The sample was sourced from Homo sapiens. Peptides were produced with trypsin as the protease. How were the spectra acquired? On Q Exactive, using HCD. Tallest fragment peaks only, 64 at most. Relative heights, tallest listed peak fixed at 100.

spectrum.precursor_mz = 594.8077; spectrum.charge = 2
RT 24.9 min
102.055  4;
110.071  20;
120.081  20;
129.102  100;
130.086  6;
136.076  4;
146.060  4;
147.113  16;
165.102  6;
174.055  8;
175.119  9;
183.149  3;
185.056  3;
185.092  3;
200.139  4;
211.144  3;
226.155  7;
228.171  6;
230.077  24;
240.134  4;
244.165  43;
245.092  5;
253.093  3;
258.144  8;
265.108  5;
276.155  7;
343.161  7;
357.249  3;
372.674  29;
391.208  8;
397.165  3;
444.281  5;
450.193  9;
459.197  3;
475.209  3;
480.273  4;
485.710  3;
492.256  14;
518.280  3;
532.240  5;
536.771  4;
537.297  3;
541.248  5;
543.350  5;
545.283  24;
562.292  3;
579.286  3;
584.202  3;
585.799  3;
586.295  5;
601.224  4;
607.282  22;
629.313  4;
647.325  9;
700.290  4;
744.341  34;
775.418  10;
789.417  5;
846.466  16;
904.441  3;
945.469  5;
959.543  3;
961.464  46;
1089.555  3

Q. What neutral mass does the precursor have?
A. It is 1187.601 Da, since (m/z − 1.00728) × 2 gives that value.

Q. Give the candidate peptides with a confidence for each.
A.
  DNLAKELEEK, 99%

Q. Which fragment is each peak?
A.
147.113 y1
276.155 y2
518.280 y4
647.325 y5
775.418 y6
959.543 y8
480.273 y8 2+
537.297 y9 2+
230.077 b2
343.161 b3
129.102 y1-H2O
130.086 y1-NH3
258.144 y2-H2O
629.313 y5-H2O
585.799 p-H2O 2+
586.295 p-NH3 2+
102.055 Imm-E